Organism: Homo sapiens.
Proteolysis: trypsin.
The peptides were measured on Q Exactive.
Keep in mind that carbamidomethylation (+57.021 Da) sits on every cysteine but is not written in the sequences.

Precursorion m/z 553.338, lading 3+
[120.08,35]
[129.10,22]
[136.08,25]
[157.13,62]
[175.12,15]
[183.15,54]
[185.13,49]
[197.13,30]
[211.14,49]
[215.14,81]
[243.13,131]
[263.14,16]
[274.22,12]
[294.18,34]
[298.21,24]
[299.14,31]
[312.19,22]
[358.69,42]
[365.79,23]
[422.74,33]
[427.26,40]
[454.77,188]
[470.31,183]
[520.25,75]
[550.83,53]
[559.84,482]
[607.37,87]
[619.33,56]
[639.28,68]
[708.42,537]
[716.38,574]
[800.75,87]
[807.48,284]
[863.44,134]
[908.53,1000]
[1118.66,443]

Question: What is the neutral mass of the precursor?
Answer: 1656.992 Da, found by subtracting 1.00728 from the m/z and multiplying the difference by 3.

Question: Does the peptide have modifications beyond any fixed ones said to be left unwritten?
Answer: Modifications to report: none.

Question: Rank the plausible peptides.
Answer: ALLEIPLTVTHPVVR
Match confidence: high

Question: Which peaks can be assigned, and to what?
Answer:
y1: 175.12
y4: 470.31
y5: 607.37
y6: 708.42
y7: 807.48
y8: 908.53
y8^2+: 454.77
y10: 1118.66
y10^2+: 559.84
b2: 185.13
b3: 298.21
b4: 427.26
y10-H2O^2+: 550.83
a2: 157.13
internal IP-CO: 183.15
internal PV: 197.13
internal IP: 211.14
internal LT: 215.14
internal LE: 243.13
internal PLT-H2O: 294.18
internal PLT: 312.19

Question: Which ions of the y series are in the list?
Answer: y1, y4, y5, y6, y7, y8 and y10.

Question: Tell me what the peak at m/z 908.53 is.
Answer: m/z 908.53 is y8: the last 8 residues (TVTHPVVR), charge 1+.